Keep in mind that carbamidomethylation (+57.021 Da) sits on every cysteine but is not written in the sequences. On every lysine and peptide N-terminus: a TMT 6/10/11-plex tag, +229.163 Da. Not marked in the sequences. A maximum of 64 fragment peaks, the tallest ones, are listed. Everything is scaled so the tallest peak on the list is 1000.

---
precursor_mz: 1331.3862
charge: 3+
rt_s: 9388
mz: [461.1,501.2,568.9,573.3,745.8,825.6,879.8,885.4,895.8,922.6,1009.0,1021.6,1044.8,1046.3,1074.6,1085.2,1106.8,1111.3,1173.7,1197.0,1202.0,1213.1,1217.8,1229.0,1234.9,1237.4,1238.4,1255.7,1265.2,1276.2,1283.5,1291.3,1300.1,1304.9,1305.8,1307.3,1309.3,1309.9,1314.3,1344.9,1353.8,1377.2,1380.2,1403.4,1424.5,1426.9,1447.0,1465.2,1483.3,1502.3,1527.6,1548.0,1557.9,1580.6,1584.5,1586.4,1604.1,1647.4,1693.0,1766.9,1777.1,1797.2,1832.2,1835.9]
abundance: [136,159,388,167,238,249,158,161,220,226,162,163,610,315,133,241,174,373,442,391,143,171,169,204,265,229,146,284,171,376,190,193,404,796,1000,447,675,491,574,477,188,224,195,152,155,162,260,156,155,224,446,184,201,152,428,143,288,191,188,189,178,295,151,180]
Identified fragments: {"y9": 825.6, "y12": 1106.8, "y14": 1304.9, "y16": 1447.0, "y32++": 1586.4, "b7": 922.6, "b13": 1604.1, "b20++": 1173.7, "b23++": 1309.3, "b24++": 1344.9, "b29++": 1584.5, "y36++ or b34++": 1797.2}
Sequence: VAGHLNTIVEQVIATQIEAEQ[Deamidated]AAAPTPALPEGAAPAGR (70%); VAGHLNTIVEQVIATQ[Deamidated]IEAEQAAAPTPALPEGAAPAGR (5%); VAGHLNTIVEQVIATQIEAEQAAAPTPALPEGAAPAGR with an M+1 precursor (5%)
From protein: RNA cytidine acetyltransferase (PAPYR_795, A0ABQ8UV75); Position in protein: 277-314; Neutral mass: 3991.137 Da

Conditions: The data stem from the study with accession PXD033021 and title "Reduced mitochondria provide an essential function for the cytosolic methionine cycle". Organism of origin: Paratrimastix pyriformis. Experimental condition: material: cells; tmt channels: differential centrifugation subcellular fractions (LOPIT). The protease used was trypsin. Fragmentation by CID; spectra measured on Orbitrap Fusion. Expect fragment mass errors of up to 0.5 m/z.